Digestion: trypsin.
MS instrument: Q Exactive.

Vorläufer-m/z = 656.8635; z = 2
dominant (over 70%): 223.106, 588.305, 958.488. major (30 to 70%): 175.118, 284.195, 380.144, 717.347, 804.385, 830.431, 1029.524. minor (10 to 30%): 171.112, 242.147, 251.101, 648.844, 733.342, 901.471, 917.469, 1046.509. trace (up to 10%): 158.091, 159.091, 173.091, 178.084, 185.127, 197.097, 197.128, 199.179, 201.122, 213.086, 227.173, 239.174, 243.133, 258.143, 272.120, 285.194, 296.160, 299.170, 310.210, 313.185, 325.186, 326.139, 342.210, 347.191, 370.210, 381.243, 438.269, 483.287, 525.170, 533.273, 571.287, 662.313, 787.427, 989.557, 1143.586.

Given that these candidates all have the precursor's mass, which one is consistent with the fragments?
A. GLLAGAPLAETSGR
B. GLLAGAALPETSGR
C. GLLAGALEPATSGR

C, which is GLLAGALEPATSGR. The b and y ion matches total 8 for A, 8 for B and 10 for C.

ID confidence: very strong
Peak labels:
y1-NH3	158.091
b2	171.112
int. AT	173.091
y1	175.118
int. LA	185.127
int. LL-CO	199.179
int. LL	227.173
int. LAG	242.147
int. LE	243.133
b3	284.195
int. LAGA	313.185
b6	483.287
y6	588.305
y7	717.347
y8	830.431
y9	901.471
y10	958.488
y11	1029.524